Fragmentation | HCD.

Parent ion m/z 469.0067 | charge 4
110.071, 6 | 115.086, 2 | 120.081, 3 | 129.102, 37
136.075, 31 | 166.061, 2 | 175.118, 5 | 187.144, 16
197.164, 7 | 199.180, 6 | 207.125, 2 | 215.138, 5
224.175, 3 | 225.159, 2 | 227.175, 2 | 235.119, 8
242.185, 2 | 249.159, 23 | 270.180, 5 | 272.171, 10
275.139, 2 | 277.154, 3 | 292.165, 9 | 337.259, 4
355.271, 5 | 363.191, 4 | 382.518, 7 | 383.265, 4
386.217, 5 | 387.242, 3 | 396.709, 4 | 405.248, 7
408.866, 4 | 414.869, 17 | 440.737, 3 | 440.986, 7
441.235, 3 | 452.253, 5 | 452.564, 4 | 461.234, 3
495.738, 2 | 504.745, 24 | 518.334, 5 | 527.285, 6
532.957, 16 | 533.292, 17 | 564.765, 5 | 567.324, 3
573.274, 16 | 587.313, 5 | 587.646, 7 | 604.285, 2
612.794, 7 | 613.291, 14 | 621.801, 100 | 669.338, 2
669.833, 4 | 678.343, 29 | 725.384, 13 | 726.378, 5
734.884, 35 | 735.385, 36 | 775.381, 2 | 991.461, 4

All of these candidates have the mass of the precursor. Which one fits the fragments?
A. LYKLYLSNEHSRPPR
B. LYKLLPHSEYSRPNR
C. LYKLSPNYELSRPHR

B, sequence LYKLLPHSEYSRPNR. Count the b and y ions that match: 10 for A, 16 for B and 9 for C.

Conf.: 0.99
Peak labels: 110.071 immonium H; 136.075 immonium Y; 175.118 y1+; 199.180 internal LL-CO; 207.125 internal PH-CO; 227.175 internal LL; 235.119 internal PH; 242.185 internal KL; 249.159 a2+; 277.154 b2+; 292.165 internal YK; 355.271 internal KLL; 382.518 y9+++; 386.217 y3+; 387.242 b3-H2O+; 396.709 y6++; 405.248 b3+; 414.869 y10+++; 440.737 y14++++; 452.564 y11+++; 495.738 y8-H2O++; 504.745 y8++; 518.334 b4+; 532.957 y13+++; 533.292 y13+++ 13C; 564.765 y9-NH3++; 573.274 y9++; 587.313 y14+++; 587.646 y14+++ 13C; 612.794 y10-H2O++; 613.291 y10-NH3++; 621.801 y10++; 669.338 y11-H2O++; 669.833 y11-NH3++; 678.343 y11++; 726.378 y12-NH3++; 734.884 y12++; 735.385 y12++ 13C; 775.381 y6-NH3+; 991.461 y8-NH3+